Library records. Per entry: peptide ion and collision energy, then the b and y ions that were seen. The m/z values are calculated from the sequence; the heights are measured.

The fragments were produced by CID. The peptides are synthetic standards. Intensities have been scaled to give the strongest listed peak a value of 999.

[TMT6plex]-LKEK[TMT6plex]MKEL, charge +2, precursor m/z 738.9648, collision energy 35
471.349 210 b2
503.794 10 y6++
567.841 270 y7++
600.392 500 b3
608.896 240 b6++
673.418 999 b7++
877.538 360 y5
1006.580 410 y6

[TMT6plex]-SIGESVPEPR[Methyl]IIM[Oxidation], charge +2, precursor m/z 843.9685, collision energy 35
317.202 50 b1
430.286 50 b2
487.308 30 b3
616.350 170 b4
648.361 60 b10++
659.391 559 y5
685.871 40 y12++
703.382 170 b5
704.904 100 b11++
761.446 330 b12++
788.433 20 y6
802.451 539 b6
885.486 240 y7
899.504 20 b7
984.555 30 y8
1028.546 999 b8
1071.587 80 y9
1200.629 10 y10
1257.651 60 y11
1370.735 30 y12

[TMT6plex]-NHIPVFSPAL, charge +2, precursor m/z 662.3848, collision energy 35
203.139 20 y2
300.192 390 y3
344.213 20 b1
387.224 190 y4
395.742 70 b5++
469.276 120 b6++
481.272 110 b2
490.782 20 y9++
512.792 140 b7++
534.292 70 y5
561.319 160 b8++
594.356 999 b3
596.837 699 b9++
633.361 10 y6
691.409 10 b4
730.413 599 y7
790.477 290 b5
843.497 30 y8
937.546 360 b6
980.556 20 y9
1024.578 549 b7

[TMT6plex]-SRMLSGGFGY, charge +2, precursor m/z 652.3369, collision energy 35
239.103 62 y2
317.202 25 b1
386.171 62 y3
402.734 49 b5++
431.244 74 b6++
459.755 160 b7++
473.303 49 b2
494.239 37 y9++
500.214 25 y5
533.289 493 b8++
561.800 999 b9++
587.246 123 y6
604.344 37 b3
700.330 136 y7
717.428 74 b4
804.460 25 b5
831.371 25 y8
861.481 49 b6
918.503 136 b7
987.472 25 y9
1065.571 99 b8
1122.593 74 b9